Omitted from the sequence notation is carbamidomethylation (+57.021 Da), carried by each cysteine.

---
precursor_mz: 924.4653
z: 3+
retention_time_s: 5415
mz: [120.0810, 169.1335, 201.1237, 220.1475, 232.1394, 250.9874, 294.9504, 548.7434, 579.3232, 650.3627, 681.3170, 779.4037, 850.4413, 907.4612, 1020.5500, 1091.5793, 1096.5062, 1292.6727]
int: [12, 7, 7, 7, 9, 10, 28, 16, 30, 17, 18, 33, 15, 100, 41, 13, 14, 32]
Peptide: STPMGSLDHPFNPVSLALGAEATFVGR, probability 0.90
Modifications: none
Chemical formula: C123H191N33O38S
Share of listed intensity explained: 68%
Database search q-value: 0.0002
Source protein: 2-oxoglutarate oxidoreductase subunit KorB (korB, O53181)
Measured neutral mass: 2770.374 Da
Identified fragments: 120.0810 -> imm. F; 201.1237 -> int SL; 232.1394 -> y2; 579.3232 -> y5; 650.3627 -> y6; 779.4037 -> y7; 850.4413 -> y8; 907.4612 -> y9; 1020.5500 -> y10; 1091.5793 -> y11

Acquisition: The sample was sourced from Mycobacterium tuberculosis TBR27. Membrane fractions pelleted, SDS-PAGE short run, in-gel trypsin digestion; nanoLC on C18 column, 150 min gradient, Q Exactive DDA, HCD. Experimental condition: material: inner membrane domain fraction; medium: Middlebrook 7H9 with OADC. The peptides come from proteins digested with trypsin. The measurements were made on Q Exactive.